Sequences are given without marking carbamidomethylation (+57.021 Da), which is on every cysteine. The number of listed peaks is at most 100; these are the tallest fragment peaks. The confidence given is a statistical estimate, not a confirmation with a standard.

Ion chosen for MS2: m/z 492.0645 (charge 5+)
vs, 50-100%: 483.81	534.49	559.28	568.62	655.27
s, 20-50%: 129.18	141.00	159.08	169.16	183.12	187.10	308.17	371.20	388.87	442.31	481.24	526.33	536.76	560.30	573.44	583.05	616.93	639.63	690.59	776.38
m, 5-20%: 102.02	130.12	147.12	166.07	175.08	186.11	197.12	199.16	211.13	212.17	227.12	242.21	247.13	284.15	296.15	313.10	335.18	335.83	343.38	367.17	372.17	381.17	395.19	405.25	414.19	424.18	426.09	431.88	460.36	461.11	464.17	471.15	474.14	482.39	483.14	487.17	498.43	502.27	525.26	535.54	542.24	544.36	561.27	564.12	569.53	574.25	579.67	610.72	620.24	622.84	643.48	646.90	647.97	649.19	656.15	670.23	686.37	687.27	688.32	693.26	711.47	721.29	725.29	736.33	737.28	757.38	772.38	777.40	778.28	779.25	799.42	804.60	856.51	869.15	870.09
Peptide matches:
1) GEPPLPEEDLSKLFKPHQAPAR (0.99)
Mods: none | Calculated mass: 2455.2860 Da | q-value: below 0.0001 | Protein's organism: Mus musculus | Observed mass: 2455.286 Da
Ions assigned: y1 175.08 | y3 343.38 | y4 414.19 | y5 542.24 | y7 776.38 | y12++ 690.59 | y14++ 804.60 | y15++ 869.15 | y17+++ 655.27 | b2 187.10 | b3 284.15 | b4 381.17 | a2 159.08 | b11++ or y10++ 583.05 | y11++ or b12++ 646.90 | y7 iso1 777.40

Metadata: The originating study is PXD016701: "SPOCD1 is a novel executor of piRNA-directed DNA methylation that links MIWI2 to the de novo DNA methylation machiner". The biological source of the sample is Mus musculus. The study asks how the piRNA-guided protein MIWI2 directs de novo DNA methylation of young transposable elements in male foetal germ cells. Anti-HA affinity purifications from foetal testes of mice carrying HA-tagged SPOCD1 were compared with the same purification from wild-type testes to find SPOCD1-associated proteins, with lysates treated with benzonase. Conditions of this sample: material: foetal testis; time: embryonic day 16.5; genotype: Spocd1 HA-tagged (Spocd1HA/+); treatment: benzonase; extract: anti-HA immunoprecipitation. The protease used was trypsin. Mass spectrometer: Orbitrap Fusion Lumos. Fragmentation method: HCD. Fragments were measured at unit resolution, so match them within 0.5 m/z.